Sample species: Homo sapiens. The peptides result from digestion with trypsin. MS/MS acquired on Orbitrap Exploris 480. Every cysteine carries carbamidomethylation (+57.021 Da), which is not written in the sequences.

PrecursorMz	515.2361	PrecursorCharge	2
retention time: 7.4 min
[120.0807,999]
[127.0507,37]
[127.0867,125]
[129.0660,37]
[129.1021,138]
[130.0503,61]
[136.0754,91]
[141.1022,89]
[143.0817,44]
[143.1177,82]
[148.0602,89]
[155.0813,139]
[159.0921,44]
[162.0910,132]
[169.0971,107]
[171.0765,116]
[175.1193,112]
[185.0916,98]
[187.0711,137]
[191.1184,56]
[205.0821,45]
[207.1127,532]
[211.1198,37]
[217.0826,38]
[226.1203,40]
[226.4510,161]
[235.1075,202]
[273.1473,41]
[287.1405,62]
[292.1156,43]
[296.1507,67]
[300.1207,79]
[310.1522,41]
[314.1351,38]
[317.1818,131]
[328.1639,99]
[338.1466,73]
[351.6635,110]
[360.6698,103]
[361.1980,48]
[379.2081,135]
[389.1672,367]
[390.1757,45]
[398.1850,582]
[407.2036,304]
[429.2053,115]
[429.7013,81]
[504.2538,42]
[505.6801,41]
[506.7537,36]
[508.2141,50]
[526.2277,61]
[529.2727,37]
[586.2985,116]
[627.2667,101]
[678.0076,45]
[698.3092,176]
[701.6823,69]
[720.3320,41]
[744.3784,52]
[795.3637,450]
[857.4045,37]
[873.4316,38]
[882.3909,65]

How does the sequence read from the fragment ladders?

Since the precursor at m/z 515.2361 has charge 2+, its neutral mass is 1028.458 Da.

y ladder from the C-terminus, baseline water + proton = 19.018:
y ion 205.0821: +186.0643 = a mass that would fit W, or A + D, or E + G
y ion 292.1156: +87.0335 = S
y ion 389.1672: +97.0516 = P
y ion 526.2277: +137.0605 = H
y ion 627.2667: +101.0390 = T
y ion 698.3092: +71.0425 = A
y ion 795.3637: +97.0545 = P
y ion 882.3909: +87.0272 = S
From the last y ion to the intact peptide (MH+): 147.07 = F

The b series is read from the N-terminus and starts from a proton (1.007):
b2 235.1075: +234.1002 = a mass that would fit A + Y, or F + S, or H + P
b ion 504.2538: +269.1463 = a gap (residues unknown)

Combined: FSPATHPS(186.0643 Da). These steps give only the mass of each gap.

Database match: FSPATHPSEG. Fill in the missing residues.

186.0643 = EG (calculated 186.064)
Its calculated mass is 1028.456 Da, and the precursor gives 1028.458.

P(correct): 0.99
Identified fragments: 120.0807 [Imm-F], 141.1022 [internal PA-CO], 169.0971 [internal PA], 185.0916 [internal SP], 187.0711 [y2-H2O], 205.0821 [y2], 207.1127 [a2], 217.0826 [internal SE], 235.1075 [b2], 292.1156 [y3], 310.1522 [internal ATH], 314.1351 [y6²⁺], 360.6698 [b7-H2O²⁺], 389.1672 [y4], 398.1850 [y8²⁺], 407.2036 [internal PATH], 504.2538 [b5], 508.2141 [y5-H2O], 526.2277 [y5], 627.2667 [y6], 698.3092 [y7], 795.3637 [y8], 882.3909 [y9]